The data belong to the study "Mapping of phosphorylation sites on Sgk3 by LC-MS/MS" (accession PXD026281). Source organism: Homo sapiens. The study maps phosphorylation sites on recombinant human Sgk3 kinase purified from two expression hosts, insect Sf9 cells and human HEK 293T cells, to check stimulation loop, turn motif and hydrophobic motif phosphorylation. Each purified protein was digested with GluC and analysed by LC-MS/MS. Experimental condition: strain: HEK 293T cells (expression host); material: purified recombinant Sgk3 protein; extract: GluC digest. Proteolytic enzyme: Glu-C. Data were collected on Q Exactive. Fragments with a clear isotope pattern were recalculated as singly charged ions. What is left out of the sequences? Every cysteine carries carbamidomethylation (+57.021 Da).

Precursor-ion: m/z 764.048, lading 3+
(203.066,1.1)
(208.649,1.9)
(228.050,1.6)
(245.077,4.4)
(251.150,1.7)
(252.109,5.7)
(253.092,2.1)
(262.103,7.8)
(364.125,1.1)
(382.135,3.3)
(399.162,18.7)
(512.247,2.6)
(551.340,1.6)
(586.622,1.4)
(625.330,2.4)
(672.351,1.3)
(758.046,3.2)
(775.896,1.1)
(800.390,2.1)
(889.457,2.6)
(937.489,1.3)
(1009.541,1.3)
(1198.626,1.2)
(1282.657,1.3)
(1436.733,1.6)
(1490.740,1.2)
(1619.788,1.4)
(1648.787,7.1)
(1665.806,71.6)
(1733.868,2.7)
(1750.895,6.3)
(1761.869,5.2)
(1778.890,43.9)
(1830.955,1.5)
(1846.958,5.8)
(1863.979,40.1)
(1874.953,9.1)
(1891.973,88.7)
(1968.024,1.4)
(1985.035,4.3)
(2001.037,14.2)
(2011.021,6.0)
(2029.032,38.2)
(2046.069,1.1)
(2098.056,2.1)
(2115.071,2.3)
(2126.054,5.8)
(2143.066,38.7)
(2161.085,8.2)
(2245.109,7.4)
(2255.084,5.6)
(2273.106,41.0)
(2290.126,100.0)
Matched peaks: 262.103 -> y2 +NE; 399.162 -> y3 +H; 512.247 -> y4 +I; 625.330 -> y5 +I; 1490.740 -> y12; 1619.788 -> y13 +E; 800.390 -> b7; 1198.626 -> b10 +NKR; 1436.733 -> b12 +TH; 775.896 -> b13²⁺ +N; 1665.806 -> b14 +D; 1778.890 -> b15 +I; 1891.973 -> b16 +I; 2029.032 -> b17 +H; 2143.066 -> b18 +N; 245.077 -> y2-NH3; 382.135 -> y3-NH3; 1282.657 -> b11-NH3; 1648.787 -> b14-NH3; 1761.869 -> b15-NH3; 1874.953 -> b16-NH3; 937.489 -> b16-H2O²⁺; 2011.021 -> b17-H2O; 2126.054 -> b18-NH3; 1750.895 -> a15; 1863.979 -> a16; 2001.037 -> a17; 2115.071 -> a18; 758.046 -> prec-H2O³⁺; 2290.126 -> prec; 251.150 -> internal IH; 252.109 -> internal HN
Hits:
#1 LSQARDENKRTHNDIIHNE, 99%
PTMs: none
Formula: C93H152N34O34
Theoretical neutral mass: 2289.1210 Da
Cleavages seen: 10 of 18
Protein: Ezrin (EZR, P15311)
Observed mass: 2289.122 Da
Stretches of unproven order: L1-D6, N8-R10, T11-H12